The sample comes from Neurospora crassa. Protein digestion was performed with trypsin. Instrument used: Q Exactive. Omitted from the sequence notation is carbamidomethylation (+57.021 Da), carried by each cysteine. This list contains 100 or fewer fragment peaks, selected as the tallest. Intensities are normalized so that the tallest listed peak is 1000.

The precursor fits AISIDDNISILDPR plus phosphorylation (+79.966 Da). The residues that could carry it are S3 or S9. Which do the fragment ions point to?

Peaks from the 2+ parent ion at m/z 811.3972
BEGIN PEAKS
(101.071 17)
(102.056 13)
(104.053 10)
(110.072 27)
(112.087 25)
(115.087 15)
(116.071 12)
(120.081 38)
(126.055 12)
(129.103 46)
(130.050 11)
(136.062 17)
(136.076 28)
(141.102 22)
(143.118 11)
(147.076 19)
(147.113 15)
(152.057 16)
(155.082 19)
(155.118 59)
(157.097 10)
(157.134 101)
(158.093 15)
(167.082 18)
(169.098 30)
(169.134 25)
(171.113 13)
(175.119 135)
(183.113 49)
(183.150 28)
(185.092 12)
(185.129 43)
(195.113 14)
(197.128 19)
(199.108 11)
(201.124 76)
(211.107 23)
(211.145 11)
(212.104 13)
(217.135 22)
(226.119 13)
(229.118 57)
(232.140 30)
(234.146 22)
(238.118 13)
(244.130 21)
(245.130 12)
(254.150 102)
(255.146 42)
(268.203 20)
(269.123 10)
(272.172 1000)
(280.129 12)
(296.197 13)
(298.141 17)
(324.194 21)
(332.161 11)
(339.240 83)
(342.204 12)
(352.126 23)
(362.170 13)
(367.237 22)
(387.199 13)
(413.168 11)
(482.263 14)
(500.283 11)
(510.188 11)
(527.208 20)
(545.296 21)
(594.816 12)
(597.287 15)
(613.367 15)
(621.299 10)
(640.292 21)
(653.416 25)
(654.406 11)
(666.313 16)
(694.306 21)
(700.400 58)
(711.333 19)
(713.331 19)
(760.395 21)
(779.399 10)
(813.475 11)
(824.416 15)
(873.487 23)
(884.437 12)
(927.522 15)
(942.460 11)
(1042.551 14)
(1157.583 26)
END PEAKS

The site is S3, that is, AIS[+79.9663]IDDNISILDPR. Fits S3, not S9: b3+ at 352.126, y6+ at 700.400 and y10+ at 1157.583.

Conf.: almost certain
Assignments: 112.09 is imm(R-NH3), 157.13 is a2+, 158.09 is y1-NH3+, 175.12 is y1+, 183.11 is int IS-H2O, 185.13 is b2+, 201.12 is int IS, 229.12 is int ID, 254.15 is b3-H3PO4+, 255.15 is y2-NH3+, 272.17 is y2+, 342.20 is int ILD, 352.13 is b3+, 367.24 is b4-H3PO4+, 387.20 is y3+, 482.26 is b5-H3PO4+, 500.28 is y4+, 597.29 is b6-H3PO4+, 613.37 is y5+, 700.40 is y6+, 711.33 is b7-H3PO4+, 813.48 is y7+, 824.42 is b8-H3PO4+, 927.52 is y8+, 1042.55 is y9+, 1157.58 is y10+